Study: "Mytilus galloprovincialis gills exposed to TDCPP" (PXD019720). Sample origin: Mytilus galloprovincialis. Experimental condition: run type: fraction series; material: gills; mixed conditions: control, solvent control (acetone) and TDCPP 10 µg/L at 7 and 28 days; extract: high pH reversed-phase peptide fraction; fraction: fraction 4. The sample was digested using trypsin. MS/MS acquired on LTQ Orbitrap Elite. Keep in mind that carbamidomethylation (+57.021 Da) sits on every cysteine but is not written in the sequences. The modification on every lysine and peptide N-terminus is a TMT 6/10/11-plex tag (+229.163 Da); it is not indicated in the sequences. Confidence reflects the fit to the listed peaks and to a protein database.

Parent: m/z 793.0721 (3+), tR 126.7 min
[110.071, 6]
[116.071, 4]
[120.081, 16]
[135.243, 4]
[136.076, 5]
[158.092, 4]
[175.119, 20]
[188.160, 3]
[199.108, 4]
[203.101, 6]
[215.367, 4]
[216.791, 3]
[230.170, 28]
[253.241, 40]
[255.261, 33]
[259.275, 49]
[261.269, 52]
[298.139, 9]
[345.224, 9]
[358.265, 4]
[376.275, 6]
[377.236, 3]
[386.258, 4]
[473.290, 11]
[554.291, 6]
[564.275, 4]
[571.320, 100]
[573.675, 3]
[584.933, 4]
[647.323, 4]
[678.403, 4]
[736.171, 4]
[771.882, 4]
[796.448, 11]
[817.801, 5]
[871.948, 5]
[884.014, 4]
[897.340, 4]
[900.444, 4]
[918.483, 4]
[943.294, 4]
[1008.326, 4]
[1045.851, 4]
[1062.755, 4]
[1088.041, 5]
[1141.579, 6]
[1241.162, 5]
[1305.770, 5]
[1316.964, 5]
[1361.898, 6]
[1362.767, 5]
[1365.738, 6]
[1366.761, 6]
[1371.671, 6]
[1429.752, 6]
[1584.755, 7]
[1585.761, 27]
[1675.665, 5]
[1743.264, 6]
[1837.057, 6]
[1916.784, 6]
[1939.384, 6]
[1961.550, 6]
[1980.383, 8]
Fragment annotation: y1 +R 175.119; y3 +AV 345.224; y5 +PE 571.320; y8 +DVD 900.444; y11 +AAV 1141.579; b2 +GV 386.258; b3 +S 473.290; y1-NH3 158.092; y5-NH3 554.291; b6-NH3 796.448; a2 358.265; int(PEA) 298.139; imm(F) 120.081; intact tag 230.170
Peptide: GVSPSRFEM(ox)AAVDVDPEAVR (fairly high, 90%)
Modifications: oxidation on M9
Chemical formula: C99[13C]4H166N27[15N]O34S
Matched intensity: 36%
Cleavages seen: 7 of 19
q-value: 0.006
Taxon: Mytilus galloprovincialis
Neutral mass: 2376.194 Da